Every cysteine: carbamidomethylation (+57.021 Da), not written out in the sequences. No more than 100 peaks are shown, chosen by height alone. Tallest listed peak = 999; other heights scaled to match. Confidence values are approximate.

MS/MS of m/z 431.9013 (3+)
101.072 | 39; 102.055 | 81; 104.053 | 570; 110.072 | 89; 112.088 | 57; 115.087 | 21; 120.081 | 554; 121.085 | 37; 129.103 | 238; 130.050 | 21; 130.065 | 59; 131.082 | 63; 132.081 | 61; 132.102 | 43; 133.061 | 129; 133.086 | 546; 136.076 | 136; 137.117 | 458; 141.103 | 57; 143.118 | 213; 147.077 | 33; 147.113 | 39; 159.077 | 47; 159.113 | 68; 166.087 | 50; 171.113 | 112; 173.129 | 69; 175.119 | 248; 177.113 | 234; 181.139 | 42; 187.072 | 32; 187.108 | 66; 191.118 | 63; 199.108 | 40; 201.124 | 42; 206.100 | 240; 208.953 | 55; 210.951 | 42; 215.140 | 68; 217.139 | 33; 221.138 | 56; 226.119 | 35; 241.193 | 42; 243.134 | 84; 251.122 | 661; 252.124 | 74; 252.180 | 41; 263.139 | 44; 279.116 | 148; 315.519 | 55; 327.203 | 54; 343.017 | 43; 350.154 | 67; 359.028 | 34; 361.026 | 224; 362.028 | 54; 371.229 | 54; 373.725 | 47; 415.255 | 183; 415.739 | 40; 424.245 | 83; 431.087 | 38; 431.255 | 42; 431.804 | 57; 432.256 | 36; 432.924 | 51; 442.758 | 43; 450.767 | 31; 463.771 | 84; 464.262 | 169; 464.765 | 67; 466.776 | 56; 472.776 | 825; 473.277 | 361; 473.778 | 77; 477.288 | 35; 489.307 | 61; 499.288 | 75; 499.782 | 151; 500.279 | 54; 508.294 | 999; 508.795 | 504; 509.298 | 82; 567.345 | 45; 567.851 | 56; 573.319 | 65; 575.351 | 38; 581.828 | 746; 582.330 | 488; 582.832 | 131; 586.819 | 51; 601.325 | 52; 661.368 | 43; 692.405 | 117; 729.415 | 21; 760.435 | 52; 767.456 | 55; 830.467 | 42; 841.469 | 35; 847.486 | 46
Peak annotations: 175.119 y1, 373.725 y5++, 847.486 y6, 424.245 y6++, 472.776 y7++, 315.519 y7+++, 508.294 y8++, 581.828 y9++, 279.116 b2, 350.154 b3, 601.325 y4-NH3, 729.415 y5-NH3, 830.467 y6-NH3, 415.739 y6-NH3++, 463.771 y7-H2O++, 464.262 y7-NH3++, 499.288 y8-H2O++, 499.782 y8-NH3++, 573.319 y9-NH3++, 251.122 a2, 171.113 PT-CO internal, 199.108 PT internal, 327.203 PTK internal, 104.053 M immonium, 112.088 R-NH3 immonium, 120.081 F immonium, 121.085 F immonium M+1, 252.124 a2 M+1, 464.765 y7-NH3++ M+1, 473.277 y7++ M+1, 473.778 y7++ M+2, 508.795 y8++ M+1, 509.298 y8++ M+2, 582.330 y9++ M+1, 582.832 y9++ M+2
Suggested sequence: MFAPTKTWRR - confident
Modified residues: none
Molecular formula: C59H92N18O13S
Calculated mass: 1292.6812 Da
Explained intensity: 59%
Residues whose order the peaks leave open: K6-R9

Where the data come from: Species sampled: Homo sapiens. Experimental condition: material: cell lysate; method: SILAC, Q Exactive; silac pair: MCF-10A vs MCF-7. For digestion, trypsin was used. How were the ions fragmented? By HCD.